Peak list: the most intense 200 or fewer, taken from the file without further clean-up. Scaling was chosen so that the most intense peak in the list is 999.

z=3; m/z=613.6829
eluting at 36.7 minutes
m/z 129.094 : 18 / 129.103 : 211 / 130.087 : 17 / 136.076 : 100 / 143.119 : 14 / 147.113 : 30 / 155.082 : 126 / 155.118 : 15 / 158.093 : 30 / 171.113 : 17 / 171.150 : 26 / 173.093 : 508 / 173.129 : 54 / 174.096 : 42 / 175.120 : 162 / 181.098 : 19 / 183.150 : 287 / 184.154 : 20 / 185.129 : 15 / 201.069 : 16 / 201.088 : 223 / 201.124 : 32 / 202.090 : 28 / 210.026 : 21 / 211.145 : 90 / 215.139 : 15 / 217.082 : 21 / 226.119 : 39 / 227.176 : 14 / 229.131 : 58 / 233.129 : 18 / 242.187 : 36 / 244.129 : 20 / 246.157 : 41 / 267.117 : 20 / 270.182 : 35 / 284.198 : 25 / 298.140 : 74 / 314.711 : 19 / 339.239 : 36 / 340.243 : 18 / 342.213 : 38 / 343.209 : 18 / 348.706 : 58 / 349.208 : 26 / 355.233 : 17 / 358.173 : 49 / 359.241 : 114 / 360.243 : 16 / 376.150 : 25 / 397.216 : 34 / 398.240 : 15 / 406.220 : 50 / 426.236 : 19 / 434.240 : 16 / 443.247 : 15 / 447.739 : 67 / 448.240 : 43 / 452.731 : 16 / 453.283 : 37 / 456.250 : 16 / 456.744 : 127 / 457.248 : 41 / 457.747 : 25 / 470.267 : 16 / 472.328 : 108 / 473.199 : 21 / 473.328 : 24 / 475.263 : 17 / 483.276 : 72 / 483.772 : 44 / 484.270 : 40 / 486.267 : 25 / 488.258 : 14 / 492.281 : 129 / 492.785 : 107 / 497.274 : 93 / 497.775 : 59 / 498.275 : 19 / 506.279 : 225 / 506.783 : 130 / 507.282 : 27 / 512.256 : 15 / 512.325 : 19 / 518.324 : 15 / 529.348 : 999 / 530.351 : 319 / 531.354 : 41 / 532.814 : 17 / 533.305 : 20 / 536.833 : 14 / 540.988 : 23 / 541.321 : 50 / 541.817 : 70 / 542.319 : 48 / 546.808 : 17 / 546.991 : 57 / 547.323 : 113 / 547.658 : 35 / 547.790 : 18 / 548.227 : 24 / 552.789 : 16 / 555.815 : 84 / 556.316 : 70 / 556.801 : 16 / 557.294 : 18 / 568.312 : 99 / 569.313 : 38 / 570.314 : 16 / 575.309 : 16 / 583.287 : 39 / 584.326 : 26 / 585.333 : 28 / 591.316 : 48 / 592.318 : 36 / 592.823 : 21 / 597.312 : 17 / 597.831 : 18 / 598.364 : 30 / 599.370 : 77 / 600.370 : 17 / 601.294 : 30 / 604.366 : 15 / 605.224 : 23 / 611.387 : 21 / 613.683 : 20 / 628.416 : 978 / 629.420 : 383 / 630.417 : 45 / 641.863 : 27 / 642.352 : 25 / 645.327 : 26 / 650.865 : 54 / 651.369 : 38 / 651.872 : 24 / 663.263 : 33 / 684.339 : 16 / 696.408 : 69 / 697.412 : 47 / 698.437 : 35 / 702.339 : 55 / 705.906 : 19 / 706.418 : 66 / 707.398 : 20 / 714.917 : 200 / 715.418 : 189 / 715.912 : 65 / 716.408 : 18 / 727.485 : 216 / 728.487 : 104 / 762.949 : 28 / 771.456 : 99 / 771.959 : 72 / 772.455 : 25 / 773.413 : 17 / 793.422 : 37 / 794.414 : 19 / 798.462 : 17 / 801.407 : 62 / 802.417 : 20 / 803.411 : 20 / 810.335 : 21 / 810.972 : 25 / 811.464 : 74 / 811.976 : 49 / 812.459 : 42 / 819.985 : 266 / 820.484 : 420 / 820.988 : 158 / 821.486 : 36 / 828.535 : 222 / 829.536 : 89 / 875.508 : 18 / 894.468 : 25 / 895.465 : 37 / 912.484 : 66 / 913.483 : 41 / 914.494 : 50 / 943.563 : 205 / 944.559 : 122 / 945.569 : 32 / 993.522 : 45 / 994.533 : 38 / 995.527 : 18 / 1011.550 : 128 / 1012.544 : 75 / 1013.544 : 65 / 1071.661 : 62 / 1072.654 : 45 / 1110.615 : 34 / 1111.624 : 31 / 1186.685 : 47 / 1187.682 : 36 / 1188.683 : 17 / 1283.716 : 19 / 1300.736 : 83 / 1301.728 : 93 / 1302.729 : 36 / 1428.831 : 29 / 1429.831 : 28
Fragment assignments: 175.120 = y1 +R, 246.157 = y2 +A, 359.241 = y3 +I, 472.328 = y4 +I, 529.348 = y5 +G, 628.416 = y6 +V, 314.711 = y6²⁺, 727.485 = y7 +V, 828.535 = y8 +T, 943.563 = y9 +D, 1071.661 = y10 +K, 1186.685 = y11 +D, 1300.736 = y12 +N, 650.865 = y12²⁺, 1428.831 = y13 +K, 714.917 = y13²⁺, 771.456 = y14²⁺ +L, 819.985 = y15²⁺ +P, 546.991 = y15³⁺, 201.088 = b2 +AE, 298.140 = b3 +P, 158.093 = y1-NH3, 229.131 = y2-NH3, 342.213 = y3-NH3, 512.325 = y5-NH3, 611.387 = y6-NH3, 585.333 = y11-NH3²⁺, 641.863 = y12-H2O²⁺, 642.352 = y12-NH3²⁺, 705.906 = y13-H2O²⁺, 762.949 = y14-NH3²⁺, 810.972 = y15-H2O²⁺, 811.464 = y15-NH3²⁺, 875.508 = y16-H2O²⁺, 597.312 = b11-H2O²⁺, 173.093 = a2, 613.683 = precursor³⁺, 143.119 = GI-CO internal, 171.113 = GI internal, 173.129 = TV-CO internal, 183.150 = PL-CO internal, 185.129 = IA internal, 201.124 = TV internal, 211.145 = PL internal, 217.082 = DT internal, 227.176 = II internal, 242.187 = LK internal, 244.129 = DK internal, 270.182 = VGI internal, 284.198 = GII internal, 339.239 = PLK internal, 355.233 = GIIA internal, 358.173 = KND internal, 453.283 = PLKN internal, 473.199 = NDKD internal, 486.267 = KNDK internal, 568.312 = PLKND internal, 696.408 = PLKNDK internal, 174.096 = a2 13C, 184.154 = PL-CO internal 13C, 202.090 = b2 13C, 340.243 = PLK internal 13C, 360.243 = y3 13C, 473.328 = y4 13C, 530.351 = y5 13C, 531.354 = y5 13C2, 547.323 = y15³⁺ 13C, 547.658 = y15³⁺ 13C2, 569.313 = PLKND internal 13C, 570.314 = PLKND internal 13C2, 629.420 = y6 13C, 651.369 = y12²⁺ 13C, 651.872 = y12²⁺ 13C2, 697.412 = PLKNDK internal 13C, 715.418 = y13²⁺ 13C, 728.487 = y7 13C, 771.959 = y14²⁺ 13C, 772.455 = y14²⁺ 13C2, 820.484 = y15²⁺ 13C, 820.988 = y15²⁺ 13C2, 821.486 = y15²⁺ 13C3, 829.536 = y8 13C, 944.559 = y9 13C, 945.569 = y9 13C2, 1187.682 = y11 13C, 1188.683 = y11 13C2, 1301.728 = y12 13C, 1302.729 = y12 13C2, 1429.831 = y13 13C
Proposed peptide: AEPLKNDKDTVVGIIAR, 99%
Calculated mass: 1838.0262 Da
Mass error: +0.4 ppm
Intensity explained: 66%
Protein match: Superoxide dismutase 1 copper chaperone (FUG_LOCUS133114, A0A4U9F844)
Measured neutral mass: 1838.027 Da
Stretches of unproven order: A1-E2

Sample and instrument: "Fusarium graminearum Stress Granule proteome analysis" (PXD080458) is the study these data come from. Source organism: Fusarium graminearum. The sample: extract: stress granule-enriched fraction. Protein digestion was performed with trypsin. Data acquired on Q Exactive.